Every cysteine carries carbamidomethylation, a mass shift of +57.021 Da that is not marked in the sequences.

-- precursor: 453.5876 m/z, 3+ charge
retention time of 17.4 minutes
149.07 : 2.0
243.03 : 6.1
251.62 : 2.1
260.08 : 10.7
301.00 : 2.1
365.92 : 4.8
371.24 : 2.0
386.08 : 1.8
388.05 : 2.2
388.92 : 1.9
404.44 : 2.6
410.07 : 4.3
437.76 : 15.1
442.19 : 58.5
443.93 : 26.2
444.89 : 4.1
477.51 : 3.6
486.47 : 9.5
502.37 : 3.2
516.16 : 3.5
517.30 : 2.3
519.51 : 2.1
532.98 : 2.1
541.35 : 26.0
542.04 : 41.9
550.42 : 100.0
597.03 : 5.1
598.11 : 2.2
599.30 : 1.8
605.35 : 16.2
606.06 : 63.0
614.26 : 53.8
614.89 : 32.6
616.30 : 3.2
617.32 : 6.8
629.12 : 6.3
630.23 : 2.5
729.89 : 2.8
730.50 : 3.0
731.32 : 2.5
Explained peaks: y4 502.37 | y5 617.32 | y6 730.50 | y6++ 365.92 | y8++ 486.47 | y10++ 614.26 | b3 388.05 | b4 516.16 | y10-H2O++ 605.35 | y2 or b2 260.08 | b9-H2O++ or y9-H2O++ 541.35 | y9++ or b9++ 550.42
Proposed sequence: MQQQILDKNIK (tentative, 50%) or MQQQILDKNLK (tentative, 50%)

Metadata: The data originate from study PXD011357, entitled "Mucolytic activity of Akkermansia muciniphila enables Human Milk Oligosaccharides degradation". The sample under study is from Akkermansia muciniphila ATCC BAA-835. Recorded for this sample: strain: Muc T (ATCC BAA-835); material: cells; genotype: wild type; medium: basal medium with 0.5% purified mucin; time: 15 h. enzyme=trypsin. Acquisition details: instrument LTQ Orbitrap, fragmentation CID. Low-resolution MS/MS; allow 0.5 m/z on fragment masses.